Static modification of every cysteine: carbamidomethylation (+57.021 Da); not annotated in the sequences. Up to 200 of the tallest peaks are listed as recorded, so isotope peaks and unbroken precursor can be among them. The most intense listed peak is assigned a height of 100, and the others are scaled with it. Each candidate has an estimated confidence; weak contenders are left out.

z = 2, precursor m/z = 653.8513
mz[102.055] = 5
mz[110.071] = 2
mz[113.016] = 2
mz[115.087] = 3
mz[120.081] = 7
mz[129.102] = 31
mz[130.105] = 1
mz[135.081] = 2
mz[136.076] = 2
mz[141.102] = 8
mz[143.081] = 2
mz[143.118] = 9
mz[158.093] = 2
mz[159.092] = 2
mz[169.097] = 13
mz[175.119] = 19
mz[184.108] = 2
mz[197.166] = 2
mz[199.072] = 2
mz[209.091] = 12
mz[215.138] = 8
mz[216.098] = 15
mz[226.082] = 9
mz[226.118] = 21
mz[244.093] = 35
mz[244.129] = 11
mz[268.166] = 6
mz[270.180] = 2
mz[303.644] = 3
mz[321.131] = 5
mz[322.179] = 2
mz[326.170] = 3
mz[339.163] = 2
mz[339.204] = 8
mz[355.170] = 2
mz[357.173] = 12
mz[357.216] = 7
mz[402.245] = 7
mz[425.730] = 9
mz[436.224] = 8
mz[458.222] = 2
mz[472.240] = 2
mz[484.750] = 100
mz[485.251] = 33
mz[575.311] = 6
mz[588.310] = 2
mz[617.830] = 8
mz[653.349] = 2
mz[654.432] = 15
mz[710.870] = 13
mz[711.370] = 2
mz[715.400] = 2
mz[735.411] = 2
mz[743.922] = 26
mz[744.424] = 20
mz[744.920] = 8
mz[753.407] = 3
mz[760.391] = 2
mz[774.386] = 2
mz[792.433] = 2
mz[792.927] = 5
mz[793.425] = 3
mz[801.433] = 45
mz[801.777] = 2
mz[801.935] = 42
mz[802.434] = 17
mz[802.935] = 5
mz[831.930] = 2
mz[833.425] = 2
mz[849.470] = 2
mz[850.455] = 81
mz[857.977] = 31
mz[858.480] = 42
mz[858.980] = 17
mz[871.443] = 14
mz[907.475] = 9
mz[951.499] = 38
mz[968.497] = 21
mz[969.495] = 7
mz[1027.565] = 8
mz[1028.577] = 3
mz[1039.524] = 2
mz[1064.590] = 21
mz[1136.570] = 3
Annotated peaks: y1 +R 175.119 | y4 +GLG 402.245 | y6 +AD 588.310 | y7 +W 774.386 | y8 +P 871.443 | y8++ 436.224 | y9 +P 968.497 | y9++ 484.750 | y10 +A 1039.524 | y11 +P 1136.570 | b3 +GIP 268.166 | b4 +A 339.204 | y1-NH3 158.093 | a2 143.118 | Imm-W 159.092 | y9++ isotope 485.251 | y9 isotope 969.495
Match: GIPAPPWADGLGR (99%)
Mods: none
Theoretical neutral mass: 1305.6830 Da
Mass error: +3.9 ppm
Matched intensity: 25%
Cleavages seen: 8 of 12
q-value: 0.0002
Source protein: DUF1841 family protein (RAM_00900, A0A9R0NQC0)
Precursor neutral mass: 1305.688 Da
Residues the ladder does not order: G1-I2, A8-D9, G10-G12
Probable second peptide in the scan: NEITPGNFIFR (2+), giving b2 244.093 | b4 458.222 | y6 753.407 | y7 850.455 | y8 951.499 | y9 1064.590

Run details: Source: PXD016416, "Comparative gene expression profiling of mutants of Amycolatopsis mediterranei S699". The sample originates from Amycolatopsis mediterranei S699. Sample details: material: cells. The peptides come from proteins digested with trypsin. The measurements were made on Q Exactive.